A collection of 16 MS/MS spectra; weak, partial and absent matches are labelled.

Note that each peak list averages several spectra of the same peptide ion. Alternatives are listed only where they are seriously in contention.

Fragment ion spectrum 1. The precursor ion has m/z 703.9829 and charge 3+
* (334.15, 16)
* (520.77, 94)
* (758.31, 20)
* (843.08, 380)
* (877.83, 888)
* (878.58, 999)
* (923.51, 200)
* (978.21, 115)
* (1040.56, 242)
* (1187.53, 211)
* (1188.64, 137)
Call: (+304.21)-YAADEDAFFADYAEAH [tentative, 60%]
Fragment assignments:
- 520.77: b(7)^2
- 877.83: b(13)^2
- 923.51: y(8)
- 978.21: b(15)^2
- 1040.56: b(7)
- 1187.53: b(8)
- 1188.64: b(8) isotope

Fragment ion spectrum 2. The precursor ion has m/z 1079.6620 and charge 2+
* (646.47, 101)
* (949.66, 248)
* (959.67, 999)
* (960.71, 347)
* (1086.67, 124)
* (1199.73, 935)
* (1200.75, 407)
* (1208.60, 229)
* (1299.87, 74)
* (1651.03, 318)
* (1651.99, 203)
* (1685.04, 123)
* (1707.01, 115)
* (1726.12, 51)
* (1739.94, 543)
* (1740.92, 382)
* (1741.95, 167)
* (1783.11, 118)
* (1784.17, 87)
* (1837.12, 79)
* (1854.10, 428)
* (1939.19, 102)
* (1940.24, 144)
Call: (+304.21)-AVGNVNNIIGPALIGK(+304.21) [fairly confident, 90%]
Calculated mass: 2157.3095 Da
Species: Arabidopsis thaliana
Fragment assignments:
- 646.47: b(4)
- 959.67: y(7)
- 960.71: y(7) isotope
- 1086.67: b(8)
- 1199.73: b(9)
- 1200.75: b(9) isotope
- 1299.87: y(10)
- 1651.03: b(14)
- 1651.99: b(14) isotope
- 1783.11: y(15)
- 1784.17: y(15) isotope

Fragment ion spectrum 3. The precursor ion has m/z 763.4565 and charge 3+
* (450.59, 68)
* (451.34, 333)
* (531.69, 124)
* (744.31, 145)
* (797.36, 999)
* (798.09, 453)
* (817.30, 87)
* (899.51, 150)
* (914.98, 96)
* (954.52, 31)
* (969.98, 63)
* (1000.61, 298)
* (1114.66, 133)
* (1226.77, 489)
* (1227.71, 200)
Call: (+304.21)-IDLIQIIIYM(+15.99)GFPK(+304.21) [fairly confident, 90%]
Calculated mass: 2287.3475 Da
Species: Arabidopsis thaliana
Fragment assignments:
- 450.59: y(5)^2
- 451.34: y(1)
- 531.69: y(6)^2
- 797.36: b(11)^2
- 899.51: y(5)
- 1000.61: b(6)
- 1226.77: b(8)
- 1227.71: b(8) isotope

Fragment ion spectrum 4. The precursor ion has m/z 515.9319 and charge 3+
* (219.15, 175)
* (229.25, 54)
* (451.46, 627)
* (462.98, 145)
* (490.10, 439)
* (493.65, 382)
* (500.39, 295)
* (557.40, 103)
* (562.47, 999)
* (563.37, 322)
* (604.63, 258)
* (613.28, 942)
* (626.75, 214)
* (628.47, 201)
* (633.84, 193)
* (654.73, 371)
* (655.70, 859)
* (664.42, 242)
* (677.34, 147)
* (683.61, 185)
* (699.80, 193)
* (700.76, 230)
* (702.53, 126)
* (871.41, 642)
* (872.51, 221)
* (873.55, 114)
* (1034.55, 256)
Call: (+304.21)-QEIDEDLHSR [fairly confident, 90%]
Calculated mass: 1544.7738 Da
Fragment assignments:
- 451.46: b(5)-H2O^2
- 557.40: y(9)^2
- 562.47: b(2)
- 563.37: b(2) isotope
- 633.84: b(8)-H2O^2
- 677.34: b(9)-H2O^2
- 871.41: y(7)
- 872.51: y(7) isotope
- 1034.55: b(6)

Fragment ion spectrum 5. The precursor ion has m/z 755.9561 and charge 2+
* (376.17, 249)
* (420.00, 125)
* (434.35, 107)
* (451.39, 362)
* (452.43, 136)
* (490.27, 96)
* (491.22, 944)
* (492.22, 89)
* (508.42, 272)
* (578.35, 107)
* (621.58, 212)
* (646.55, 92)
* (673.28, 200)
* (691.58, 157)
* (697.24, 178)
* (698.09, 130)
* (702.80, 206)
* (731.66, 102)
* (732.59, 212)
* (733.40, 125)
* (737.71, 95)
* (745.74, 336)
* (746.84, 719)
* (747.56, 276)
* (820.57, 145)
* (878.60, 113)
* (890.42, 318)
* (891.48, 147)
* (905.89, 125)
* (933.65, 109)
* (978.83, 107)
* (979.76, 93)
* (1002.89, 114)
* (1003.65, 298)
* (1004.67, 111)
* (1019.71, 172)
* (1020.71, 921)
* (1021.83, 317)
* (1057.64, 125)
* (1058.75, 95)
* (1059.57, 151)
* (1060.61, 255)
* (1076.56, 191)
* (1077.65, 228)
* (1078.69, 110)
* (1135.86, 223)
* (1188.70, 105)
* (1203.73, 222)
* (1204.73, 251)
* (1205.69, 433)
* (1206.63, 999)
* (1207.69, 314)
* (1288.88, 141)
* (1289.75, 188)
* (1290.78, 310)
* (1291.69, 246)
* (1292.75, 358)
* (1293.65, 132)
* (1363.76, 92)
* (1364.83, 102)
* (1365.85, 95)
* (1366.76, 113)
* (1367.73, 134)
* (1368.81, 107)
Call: (+304.21)-AN(+0.98)SLAQLGK(+304.21) [confident, 99%]
Calculated mass: 1509.8976 Da
Fragment assignments:
- 376.17: b(1)
- 434.35: y(1)-NH3
- 451.39: y(1)
- 452.43: y(1) isotope
- 491.22: b(2)
- 492.22: b(2) isotope
- 508.42: y(2)
- 578.35: b(3)
- 621.58: y(3)
- 691.58: b(4)
- 746.84: precursor-H2O^2
- 820.57: y(5)
- 890.42: b(6)
- 891.48: b(6) isotope
- 933.65: y(6)
- 1003.65: b(7)
- 1004.67: b(7) isotope
- 1020.71: y(7)
- 1021.83: y(7) isotope
- 1060.61: b(8)
- 1135.86: y(8)

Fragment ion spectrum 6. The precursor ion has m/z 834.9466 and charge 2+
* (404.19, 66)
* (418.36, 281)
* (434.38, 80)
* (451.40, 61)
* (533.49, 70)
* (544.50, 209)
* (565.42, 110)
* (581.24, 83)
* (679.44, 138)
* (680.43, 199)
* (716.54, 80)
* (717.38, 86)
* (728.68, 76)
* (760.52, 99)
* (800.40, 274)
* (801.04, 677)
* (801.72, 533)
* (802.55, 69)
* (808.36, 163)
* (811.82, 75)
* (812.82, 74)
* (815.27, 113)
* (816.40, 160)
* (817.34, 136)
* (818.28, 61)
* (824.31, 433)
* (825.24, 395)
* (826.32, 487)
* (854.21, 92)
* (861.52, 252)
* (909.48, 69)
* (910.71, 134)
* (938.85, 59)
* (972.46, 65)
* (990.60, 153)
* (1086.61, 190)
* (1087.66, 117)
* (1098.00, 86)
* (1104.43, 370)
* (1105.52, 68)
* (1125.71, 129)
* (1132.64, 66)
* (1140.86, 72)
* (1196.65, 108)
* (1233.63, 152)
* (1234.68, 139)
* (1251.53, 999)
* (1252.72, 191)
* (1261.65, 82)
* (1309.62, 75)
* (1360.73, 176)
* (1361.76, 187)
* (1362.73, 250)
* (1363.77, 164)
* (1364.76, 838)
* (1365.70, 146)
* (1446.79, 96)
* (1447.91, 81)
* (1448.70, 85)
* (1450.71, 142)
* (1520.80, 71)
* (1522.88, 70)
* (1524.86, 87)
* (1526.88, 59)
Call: (+304.21)-LFNETSEALGGAR [confident, 99%]
Calculated mass: 1667.8786 Da
Species: Arabidopsis thaliana
Fragment assignments:
- 418.36: b(1)
- 544.50: y(6)
- 565.42: b(2)
- 679.44: b(3)
- 760.52: y(8)
- 808.36: b(4)
- 826.32: precursor-H2O^2
- 861.52: y(9)
- 909.48: b(5)
- 972.46: y(10)-H2O
- 990.60: y(10)
- 1086.61: y(11)-H2O
- 1087.66: y(11)-H2O isotope
- 1104.43: y(11)
- 1105.52: y(11) isotope
- 1125.71: b(7)
- 1196.65: b(8)
- 1233.63: y(12)-H2O
- 1234.68: y(12)-H2O isotope
- 1251.53: y(12)
- 1252.72: y(12) isotope
- 1309.62: b(9)

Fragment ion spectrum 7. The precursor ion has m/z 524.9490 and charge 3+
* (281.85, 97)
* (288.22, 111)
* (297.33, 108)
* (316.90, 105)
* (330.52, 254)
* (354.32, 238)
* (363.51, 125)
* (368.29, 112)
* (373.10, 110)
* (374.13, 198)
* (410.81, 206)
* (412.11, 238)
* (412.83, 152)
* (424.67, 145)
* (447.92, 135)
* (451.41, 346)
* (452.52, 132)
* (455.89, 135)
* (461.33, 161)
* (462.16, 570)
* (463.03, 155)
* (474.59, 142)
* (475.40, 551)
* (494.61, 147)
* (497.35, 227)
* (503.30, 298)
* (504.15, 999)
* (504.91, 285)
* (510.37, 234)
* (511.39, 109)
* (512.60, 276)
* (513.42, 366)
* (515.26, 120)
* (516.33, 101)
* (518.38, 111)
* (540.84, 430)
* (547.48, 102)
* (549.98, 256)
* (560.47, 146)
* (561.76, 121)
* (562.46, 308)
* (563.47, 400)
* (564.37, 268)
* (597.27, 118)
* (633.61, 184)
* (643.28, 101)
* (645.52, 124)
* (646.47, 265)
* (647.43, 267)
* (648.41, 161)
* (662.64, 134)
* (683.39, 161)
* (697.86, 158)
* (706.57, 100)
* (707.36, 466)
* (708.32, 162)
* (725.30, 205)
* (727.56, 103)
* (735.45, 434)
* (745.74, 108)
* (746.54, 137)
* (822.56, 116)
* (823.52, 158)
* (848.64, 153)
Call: (+304.21)-GIPYLNTYDGR [fairly confident, 90%]
Calculated mass: 1571.8251 Da
Fragment assignments:
- 363.51: y(6)^2
- 475.40: b(2)
- 510.37: y(4)
- 511.39: y(4) isotope
- 549.98: y(9)^2
- 725.30: y(6)
- 735.45: b(4)
- 848.64: b(5)

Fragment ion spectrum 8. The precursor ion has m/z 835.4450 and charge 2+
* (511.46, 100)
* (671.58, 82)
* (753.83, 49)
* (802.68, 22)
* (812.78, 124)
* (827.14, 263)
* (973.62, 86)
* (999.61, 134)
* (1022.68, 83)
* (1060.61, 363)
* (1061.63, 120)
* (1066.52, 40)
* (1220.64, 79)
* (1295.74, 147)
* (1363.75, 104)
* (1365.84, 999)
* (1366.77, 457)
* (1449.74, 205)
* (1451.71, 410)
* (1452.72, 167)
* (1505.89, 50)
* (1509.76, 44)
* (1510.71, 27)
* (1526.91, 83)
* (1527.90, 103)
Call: (+304.21)-AYASNMGGYK(+304.21) [fairly confident, 90%]
Calculated mass: 1668.8755 Da
Species: Arabidopsis thaliana
Fragment assignments:
- 511.46: a(2)
- 671.58: y(3)
- 973.62: y(6)
- 999.61: b(7)
- 1060.61: y(7)
- 1061.63: y(7) isotope

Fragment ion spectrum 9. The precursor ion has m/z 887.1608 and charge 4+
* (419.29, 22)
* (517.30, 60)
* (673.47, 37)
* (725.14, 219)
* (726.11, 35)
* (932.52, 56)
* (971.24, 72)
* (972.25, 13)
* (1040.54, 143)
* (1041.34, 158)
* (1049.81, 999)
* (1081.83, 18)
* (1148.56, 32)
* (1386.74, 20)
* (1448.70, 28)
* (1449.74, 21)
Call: (+304.21)-DATAAGVNVHYYEDESAPTGTC(+57.02)GVC(+57.02)VVGGER [tentative, 60%]
Fragment assignments:
- 517.30: y(5)
- 725.14: y(14)^2
- 932.52: y(9)
- 1040.54: b(17)-H2O^2
- 1041.34: b(17)-NH3^2
- 1049.81: b(17)^2
- 1148.56: b(19)^2
- 1448.70: y(14)
- 1449.74: y(14) isotope

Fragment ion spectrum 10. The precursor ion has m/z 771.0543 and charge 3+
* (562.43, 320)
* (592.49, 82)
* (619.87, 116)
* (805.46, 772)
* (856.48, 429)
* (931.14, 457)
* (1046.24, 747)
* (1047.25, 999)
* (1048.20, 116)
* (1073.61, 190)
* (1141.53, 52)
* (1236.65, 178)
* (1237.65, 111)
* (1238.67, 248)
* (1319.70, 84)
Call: (+304.21)-SEAAAAFGNDGC(+57.02)YLEK(+304.21) [fairly confident, 90%]
Calculated mass: 2310.1412 Da
Species: Arabidopsis thaliana
Fragment assignments:
- 562.43: b(9)^2
- 592.49: b(3)
- 619.87: b(10)^2
- 805.46: b(6)
- 856.48: y(4)
- 931.14: b(15)^2
- 1073.61: y(6)
- 1238.67: b(10)

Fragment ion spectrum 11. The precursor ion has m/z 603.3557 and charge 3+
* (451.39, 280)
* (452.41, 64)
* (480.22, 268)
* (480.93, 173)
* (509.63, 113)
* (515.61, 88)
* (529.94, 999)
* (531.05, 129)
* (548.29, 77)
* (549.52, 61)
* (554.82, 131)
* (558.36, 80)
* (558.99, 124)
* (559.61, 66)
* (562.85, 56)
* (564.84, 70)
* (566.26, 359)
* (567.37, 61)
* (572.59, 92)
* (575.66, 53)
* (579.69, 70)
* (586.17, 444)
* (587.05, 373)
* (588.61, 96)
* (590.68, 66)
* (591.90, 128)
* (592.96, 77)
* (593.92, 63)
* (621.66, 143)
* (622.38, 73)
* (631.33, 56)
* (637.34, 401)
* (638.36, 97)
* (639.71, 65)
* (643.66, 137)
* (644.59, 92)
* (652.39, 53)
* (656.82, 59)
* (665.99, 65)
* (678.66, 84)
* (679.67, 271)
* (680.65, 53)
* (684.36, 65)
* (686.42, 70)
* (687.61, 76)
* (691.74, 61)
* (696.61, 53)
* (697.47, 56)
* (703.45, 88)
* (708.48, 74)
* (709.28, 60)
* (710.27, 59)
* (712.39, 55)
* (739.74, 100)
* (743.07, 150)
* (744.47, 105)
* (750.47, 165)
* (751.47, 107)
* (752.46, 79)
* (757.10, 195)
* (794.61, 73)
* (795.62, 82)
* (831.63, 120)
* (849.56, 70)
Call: (+304.21)-HIEFQVLADK(+304.21) [confident, 99%]
Calculated mass: 1807.0453 Da
Species: Arabidopsis thaliana
Fragment assignments:
- 451.39: y(1)
- 452.41: y(1) isotope
- 529.94: b(6)^2
- 566.26: y(2)
- 567.37: y(2) isotope
- 586.17: b(7)^2
- 637.34: y(3)
- 638.36: y(3) isotope
- 679.67: b(9)^2
- 684.36: b(3)
- 750.47: y(4)
- 831.63: b(4) or y(5)-H2O
- 849.56: y(5)

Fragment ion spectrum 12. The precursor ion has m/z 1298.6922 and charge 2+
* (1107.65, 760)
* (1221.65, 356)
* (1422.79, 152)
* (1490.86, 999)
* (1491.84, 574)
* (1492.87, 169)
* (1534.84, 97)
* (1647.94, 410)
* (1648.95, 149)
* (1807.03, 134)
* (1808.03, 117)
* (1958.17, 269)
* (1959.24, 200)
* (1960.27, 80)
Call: (+304.21)-ISGVESNALTVDGVPVDSYLTR [tentative, 60%]
Fragment assignments:
- 1221.65: y(11)
- 1490.86: b(12)
- 1491.84: b(12) isotope
- 1534.84: y(14)
- 1807.03: y(17)
- 1808.03: y(17) isotope
- 1958.17: b(17)
- 1959.24: b(17) isotope

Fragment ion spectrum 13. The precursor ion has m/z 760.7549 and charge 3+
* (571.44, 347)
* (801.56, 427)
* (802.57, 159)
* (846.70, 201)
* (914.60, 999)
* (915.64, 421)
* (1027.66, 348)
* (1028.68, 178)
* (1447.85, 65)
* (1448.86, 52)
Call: (+304.21)-ETAQVPDAHIITELPSVR [fairly confident, 90%]
Calculated mass: 2279.2428 Da
Species: Arabidopsis thaliana
Fragment assignments:
- 571.44: y(5)
- 801.56: y(7)
- 802.57: y(7) isotope
- 846.70: b(13)-H2O^2
- 914.60: y(8)
- 915.64: y(8) isotope
- 1027.66: y(9)
- 1028.68: y(9) isotope
- 1447.85: y(13)
- 1448.86: y(13) isotope

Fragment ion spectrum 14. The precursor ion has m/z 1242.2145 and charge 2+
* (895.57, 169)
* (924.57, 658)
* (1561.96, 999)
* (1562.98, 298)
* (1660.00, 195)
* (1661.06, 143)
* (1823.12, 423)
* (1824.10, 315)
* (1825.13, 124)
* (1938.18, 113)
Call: (+304.21)-QLDYVPATISALEEVVK(+304.21) [tentative, 60%]
Fragment assignments:
- 895.57: a(5)
- 1660.00: y(13)
- 1661.06: y(13) isotope
- 1823.12: y(14)
- 1824.10: y(14) isotope
- 1938.18: y(15)

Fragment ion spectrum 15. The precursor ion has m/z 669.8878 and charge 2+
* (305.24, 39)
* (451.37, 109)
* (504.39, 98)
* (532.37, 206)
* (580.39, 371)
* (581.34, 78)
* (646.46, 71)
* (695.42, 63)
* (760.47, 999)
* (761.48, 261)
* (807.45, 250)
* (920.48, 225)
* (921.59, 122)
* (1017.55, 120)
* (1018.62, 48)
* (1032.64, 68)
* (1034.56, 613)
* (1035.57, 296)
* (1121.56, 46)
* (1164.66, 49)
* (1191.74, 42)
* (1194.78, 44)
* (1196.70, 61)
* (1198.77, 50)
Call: (+304.21)-NILDGTVFR [tentative, 55%]; or (+304.21)-NILN(+0.98)GTVFR [doubtful, 35%]
Another sequence also explains some of the peaks.
Fragment assignments (best match):
- 305.24: y(2)-NH3
- 504.39: a(2)
- 532.37: b(2)
- 760.47: b(4)
- 761.48: b(4) isotope
- 807.45: y(7)
- 920.48: y(8)
- 921.59: y(8) isotope
- 1017.55: b(7)
- 1018.62: b(7) isotope
- 1164.66: b(8)

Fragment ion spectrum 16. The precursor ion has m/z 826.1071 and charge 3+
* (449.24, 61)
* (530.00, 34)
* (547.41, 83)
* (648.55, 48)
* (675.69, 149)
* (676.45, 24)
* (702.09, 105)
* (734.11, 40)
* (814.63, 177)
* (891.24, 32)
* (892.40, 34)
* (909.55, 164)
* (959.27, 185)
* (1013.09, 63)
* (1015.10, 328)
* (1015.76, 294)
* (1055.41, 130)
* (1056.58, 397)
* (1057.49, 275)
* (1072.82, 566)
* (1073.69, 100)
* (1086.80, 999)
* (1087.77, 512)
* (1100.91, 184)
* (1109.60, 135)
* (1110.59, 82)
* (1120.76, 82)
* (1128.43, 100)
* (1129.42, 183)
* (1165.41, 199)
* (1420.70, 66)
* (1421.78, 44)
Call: (+304.21)-EITFNFPTIDK(+304.21)LDGQ(+0.98)E [confident, 98%]
Calculated mass: 2475.2994 Da
Species: Arabidopsis thaliana
Fragment assignments:
- 449.24: y(4)
- 547.41: b(2)
- 648.55: b(3)
- 675.69: b(9)-H2O^2
- 702.09: y(10)-H2O^2
- 892.40: b(5)-NH3
- 909.55: b(5)
- 1013.09: y(15)-H2O^2
- 1056.58: b(6)
- 1057.49: b(6) isotope
- 1100.91: b(14)^2
- 1109.60: y(7)
- 1110.59: y(7) isotope
- 1165.41: b(15)^2
- 1420.70: y(10)
- 1421.78: y(10) isotope

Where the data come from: The sample analysed here came from Arabidopsis thaliana. Fragmentation used: CID. Fragment masses are of low resolution, good to about 0.5 m/z.